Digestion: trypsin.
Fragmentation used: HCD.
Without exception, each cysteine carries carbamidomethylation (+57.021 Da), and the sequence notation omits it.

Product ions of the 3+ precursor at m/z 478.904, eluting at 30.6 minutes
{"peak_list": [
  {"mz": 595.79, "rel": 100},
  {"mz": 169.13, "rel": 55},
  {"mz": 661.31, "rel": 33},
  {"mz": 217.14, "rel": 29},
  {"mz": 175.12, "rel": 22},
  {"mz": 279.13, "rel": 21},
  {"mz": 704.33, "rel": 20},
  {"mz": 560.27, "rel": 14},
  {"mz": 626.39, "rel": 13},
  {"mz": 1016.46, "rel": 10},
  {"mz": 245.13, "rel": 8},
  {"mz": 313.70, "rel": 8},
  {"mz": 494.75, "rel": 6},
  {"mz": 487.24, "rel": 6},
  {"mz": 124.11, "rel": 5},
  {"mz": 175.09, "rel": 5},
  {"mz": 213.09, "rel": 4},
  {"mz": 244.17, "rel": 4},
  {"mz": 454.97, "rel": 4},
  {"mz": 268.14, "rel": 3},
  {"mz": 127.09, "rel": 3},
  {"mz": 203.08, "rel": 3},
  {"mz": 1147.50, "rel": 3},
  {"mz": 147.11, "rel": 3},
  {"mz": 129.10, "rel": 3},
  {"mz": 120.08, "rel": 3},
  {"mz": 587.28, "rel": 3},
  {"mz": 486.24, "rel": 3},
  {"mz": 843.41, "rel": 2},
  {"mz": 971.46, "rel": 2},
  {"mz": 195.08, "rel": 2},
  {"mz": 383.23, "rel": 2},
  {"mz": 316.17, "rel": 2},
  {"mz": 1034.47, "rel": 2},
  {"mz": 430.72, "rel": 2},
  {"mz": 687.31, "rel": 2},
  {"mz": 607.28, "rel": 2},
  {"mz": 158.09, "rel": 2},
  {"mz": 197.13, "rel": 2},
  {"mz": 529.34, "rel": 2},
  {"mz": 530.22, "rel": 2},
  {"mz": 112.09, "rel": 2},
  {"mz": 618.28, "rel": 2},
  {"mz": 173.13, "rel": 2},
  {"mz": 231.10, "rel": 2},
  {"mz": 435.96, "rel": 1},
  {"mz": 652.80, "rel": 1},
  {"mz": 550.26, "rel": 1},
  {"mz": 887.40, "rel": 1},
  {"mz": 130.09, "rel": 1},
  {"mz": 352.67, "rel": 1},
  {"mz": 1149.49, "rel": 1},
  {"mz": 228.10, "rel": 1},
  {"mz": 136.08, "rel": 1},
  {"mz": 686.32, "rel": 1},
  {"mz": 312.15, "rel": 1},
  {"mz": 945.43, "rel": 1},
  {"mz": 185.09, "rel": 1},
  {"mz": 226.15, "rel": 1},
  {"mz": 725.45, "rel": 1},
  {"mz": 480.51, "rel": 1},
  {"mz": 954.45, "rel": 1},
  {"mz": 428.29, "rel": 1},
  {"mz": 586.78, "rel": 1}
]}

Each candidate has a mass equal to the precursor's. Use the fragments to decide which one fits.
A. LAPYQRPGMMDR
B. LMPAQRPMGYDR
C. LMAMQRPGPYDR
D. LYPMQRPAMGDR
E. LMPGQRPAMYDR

LMAMQRPGPYDR, option C. The b and y ions that match come to 2 for A, 4 for B, 12 for C, 2 for D and 4 for E.

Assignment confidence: very high, 99%
Assigned peaks:
mz,ion
595.79,y10++
661.31,y11++
217.14,a2
175.12,y1
704.33,y6
560.27,y9++
245.13,b2
494.75,y8++
487.24,AMQR internal
175.09,MA-CO internal
203.08,MA internal
587.28,y10-NH3++
486.24,y8-NH3++
843.41,y7-NH3
971.46,y8-NH3
316.17,b3
430.72,y7++
687.31,y6-NH3
607.28,y5
158.09,y1-NH3
530.22,PGPYD internal
112.09,imm R-NH3
652.80,y11-NH3++
550.26,y4
352.67,y6++
136.08,imm Y
686.32,y6-H2O
586.78,y10-H2O++